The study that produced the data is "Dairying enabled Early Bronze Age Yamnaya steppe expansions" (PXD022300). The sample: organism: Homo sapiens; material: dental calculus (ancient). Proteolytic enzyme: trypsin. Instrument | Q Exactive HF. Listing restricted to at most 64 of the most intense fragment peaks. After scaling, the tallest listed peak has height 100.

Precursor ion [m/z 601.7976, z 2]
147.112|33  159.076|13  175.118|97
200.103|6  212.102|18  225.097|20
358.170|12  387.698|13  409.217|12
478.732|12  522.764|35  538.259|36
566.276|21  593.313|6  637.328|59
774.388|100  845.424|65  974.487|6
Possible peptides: {"ASAQAHVEAYR": "confident, 99%"}
Mods: none; Formula: C51H79N17O17; Intensity explained: 85%; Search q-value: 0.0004; Residues the ladder does not order: A1-S2, A3-Q4, A9-Y10
Identified fragments: b2 159.076, y1 175.118, int(AQ) 200.103, b3-H2O 212.102, b4 358.170, y6 2+ 387.698, y3 409.217, y8-NH3 2+ 478.732, y9 2+ 522.764, y4 538.259, y5 637.328, y6 774.388, y7 845.424